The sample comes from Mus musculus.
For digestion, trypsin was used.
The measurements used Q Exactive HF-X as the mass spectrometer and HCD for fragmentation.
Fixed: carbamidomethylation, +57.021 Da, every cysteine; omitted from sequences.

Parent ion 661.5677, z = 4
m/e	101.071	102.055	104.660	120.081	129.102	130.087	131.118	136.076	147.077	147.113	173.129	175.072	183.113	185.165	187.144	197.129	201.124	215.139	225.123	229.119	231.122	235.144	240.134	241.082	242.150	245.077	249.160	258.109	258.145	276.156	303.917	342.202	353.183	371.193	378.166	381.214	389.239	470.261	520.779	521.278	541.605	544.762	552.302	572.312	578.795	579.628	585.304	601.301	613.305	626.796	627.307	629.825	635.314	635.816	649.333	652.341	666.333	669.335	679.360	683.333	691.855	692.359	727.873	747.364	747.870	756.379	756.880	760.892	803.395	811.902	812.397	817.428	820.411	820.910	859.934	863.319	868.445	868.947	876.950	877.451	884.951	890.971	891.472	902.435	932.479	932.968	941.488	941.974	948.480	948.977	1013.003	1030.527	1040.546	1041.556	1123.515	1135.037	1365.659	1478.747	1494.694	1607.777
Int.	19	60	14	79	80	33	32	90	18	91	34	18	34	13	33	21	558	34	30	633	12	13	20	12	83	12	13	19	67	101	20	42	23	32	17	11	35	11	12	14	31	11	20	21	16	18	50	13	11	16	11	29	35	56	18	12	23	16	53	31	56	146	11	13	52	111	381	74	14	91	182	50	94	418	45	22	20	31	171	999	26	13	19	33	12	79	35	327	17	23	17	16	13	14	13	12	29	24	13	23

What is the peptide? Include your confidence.
LSSSDEEDFLYVDIKGPTHEFSK, probability 0.99

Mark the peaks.
102.055,imm. E
120.081,imm. F
129.102,y1-H2O
130.087,y1-NH3
136.076,imm. Y
147.113,y1
173.129,a2
183.113,b2-H2O
201.124,b2
381.214,y3
572.312,y10++
629.825,y11++
679.360,y12++
760.892,y13++
817.428,y14++
863.319,b8
890.971,y15++
891.472,y15++ isotope
902.435,y8
948.480,y16++
948.977,y16++ isotope
1013.003,y17++
1030.527,y9
1123.515,b20-NH3++
1135.037,y19++